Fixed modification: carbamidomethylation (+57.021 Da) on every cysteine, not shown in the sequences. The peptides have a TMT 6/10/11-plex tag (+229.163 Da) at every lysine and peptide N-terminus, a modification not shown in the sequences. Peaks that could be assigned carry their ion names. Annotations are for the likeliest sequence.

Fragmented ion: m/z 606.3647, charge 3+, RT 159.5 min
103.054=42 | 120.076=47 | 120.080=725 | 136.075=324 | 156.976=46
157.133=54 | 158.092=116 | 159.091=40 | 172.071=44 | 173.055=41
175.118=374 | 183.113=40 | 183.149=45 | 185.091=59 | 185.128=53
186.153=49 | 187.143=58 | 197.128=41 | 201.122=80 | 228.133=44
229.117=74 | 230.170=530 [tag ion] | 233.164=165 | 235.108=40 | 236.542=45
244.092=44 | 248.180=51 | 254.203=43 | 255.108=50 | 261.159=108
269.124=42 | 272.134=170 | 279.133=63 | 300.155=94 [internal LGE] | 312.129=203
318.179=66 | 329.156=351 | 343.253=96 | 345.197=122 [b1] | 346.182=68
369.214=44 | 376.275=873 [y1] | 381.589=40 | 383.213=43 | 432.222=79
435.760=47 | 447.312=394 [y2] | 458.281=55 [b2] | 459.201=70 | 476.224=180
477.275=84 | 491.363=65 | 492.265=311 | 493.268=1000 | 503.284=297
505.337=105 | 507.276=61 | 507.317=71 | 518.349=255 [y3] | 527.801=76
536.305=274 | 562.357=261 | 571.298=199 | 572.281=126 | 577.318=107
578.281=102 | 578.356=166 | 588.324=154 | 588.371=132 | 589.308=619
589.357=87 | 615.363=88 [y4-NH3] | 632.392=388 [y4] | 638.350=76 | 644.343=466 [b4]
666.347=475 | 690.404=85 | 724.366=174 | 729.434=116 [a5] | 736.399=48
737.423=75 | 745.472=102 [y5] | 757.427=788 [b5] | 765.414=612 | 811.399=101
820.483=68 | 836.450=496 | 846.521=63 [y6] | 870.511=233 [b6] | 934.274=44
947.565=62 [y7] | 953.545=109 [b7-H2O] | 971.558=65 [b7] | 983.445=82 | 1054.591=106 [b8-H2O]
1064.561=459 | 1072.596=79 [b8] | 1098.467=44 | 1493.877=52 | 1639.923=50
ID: N(+0.98)LGELITTLNAAK
Confidence in the match: 99%
Modifications: deamidation on N1 | Chemical formula: C75[13C]8H143N17[15N]2O25 | Calculated monoisotopic mass: 1816.0712 Da | Mass error: +0.6 ppm | Backbone bonds with an ion: 11 of 12 | Protein match: Triosephosphate isomerase (USP5, A0ABI7XRR2) | Protein's organism: Felis catus | Observed mass: 1816.072 Da

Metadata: Biological source: Felis catus. Experimental condition: material: kidney cortex. Proteins were subjected to digestion with trypsin. Spectra were acquired on Orbitrap Fusion Lumos.